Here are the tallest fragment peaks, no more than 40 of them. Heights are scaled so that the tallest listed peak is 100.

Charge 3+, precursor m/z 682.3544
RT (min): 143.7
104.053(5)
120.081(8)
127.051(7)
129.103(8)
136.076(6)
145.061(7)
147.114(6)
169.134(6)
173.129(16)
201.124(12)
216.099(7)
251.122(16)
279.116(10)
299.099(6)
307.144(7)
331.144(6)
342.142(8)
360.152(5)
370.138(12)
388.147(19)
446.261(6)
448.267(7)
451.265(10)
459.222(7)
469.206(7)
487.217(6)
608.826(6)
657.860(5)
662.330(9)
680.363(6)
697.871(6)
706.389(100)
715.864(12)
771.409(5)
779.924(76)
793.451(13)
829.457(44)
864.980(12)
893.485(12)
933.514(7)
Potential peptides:
1. N(deam)GSGAVFPVAGADVQTLRER: 0.90
Modifications: deamidation on N1
Calculated monoisotopic mass: 2044.0338 Da
Bond coverage: 7 of 19
Precursor neutral mass: 2044.041 Da
Order not fixed by the main ion series: N1-S3, V9-D13, V14-R20
Assigned peaks:
ion	m/z
imm(F)	120.081
a(2)	145.061
internal-SGA	216.099
b(4)-H2O	299.099
a(5)	360.152
b(5)-H2O	370.138
b(5)	388.147
y(7) 2+	451.265
a(6)	459.222
b(6)-H2O	469.206
b(6)	487.217
y(12) 2+	657.860
y(13)-NH3 2+	697.871
y(13) 2+	706.389
y(14)-NH3 2+	771.409
y(14) 2+	779.924
y(15) 2+	829.457
y(16) 2+	864.980
y(17) 2+	893.485

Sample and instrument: The sample under study is from Homo sapiens. Sample details: material: colorectal tissue, microdissected cells (FFPE); clinical group: cancer. Cleavage enzyme: trypsin. Spectra were acquired by HCD fragmentation.